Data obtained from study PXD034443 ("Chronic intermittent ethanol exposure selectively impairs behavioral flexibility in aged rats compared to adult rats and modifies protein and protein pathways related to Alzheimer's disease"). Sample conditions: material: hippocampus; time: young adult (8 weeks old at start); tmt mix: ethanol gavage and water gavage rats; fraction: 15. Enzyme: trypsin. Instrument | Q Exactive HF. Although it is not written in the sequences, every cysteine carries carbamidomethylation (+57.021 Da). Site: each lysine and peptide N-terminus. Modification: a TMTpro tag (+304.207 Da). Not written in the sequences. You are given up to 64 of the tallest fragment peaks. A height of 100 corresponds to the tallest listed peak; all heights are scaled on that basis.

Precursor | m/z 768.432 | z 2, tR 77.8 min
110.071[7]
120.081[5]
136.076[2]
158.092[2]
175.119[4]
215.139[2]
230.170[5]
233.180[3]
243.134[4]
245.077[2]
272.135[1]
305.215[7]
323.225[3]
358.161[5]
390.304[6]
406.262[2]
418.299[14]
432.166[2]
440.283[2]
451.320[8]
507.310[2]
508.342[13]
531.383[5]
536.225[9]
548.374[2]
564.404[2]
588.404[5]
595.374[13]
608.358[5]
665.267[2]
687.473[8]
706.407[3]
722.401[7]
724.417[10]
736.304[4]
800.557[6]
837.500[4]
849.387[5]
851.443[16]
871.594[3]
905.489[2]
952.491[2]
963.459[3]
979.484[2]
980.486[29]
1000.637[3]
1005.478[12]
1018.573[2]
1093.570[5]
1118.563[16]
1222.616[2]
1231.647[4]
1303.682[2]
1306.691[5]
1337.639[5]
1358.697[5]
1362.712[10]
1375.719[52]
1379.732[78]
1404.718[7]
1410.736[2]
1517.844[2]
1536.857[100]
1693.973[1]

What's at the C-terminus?
That is arginine (R).

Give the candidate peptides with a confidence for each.
LLGVLAESCGGR (0.99)

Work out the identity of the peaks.
158.092 is y1-NH3; 175.119 is y1; 272.135 is y3-NH3; 305.215 is cleaved tag; 390.304 is a1; 418.299 is b1; 432.166 is y4-NH3; 531.383 is b2; 536.225 is y5; 588.404 is b3; 665.267 is y6; 687.473 is b4; 736.304 is y7; 800.557 is b5; 849.387 is y8; 871.594 is b6; 1000.637 is b7; 1005.478 is y10; 1118.563 is y11

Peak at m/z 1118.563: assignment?
m/z 1118.563 is identified as y11, representing the last 11 residues (LGVLAESCGGR), charge 1+.

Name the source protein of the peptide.
Threonine--tRNA ligase, mitochondrial (Tars2, Q68FW7), residues 600 to 611.

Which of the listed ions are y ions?
y1, y5, y6, y7, y8, y10 and y11.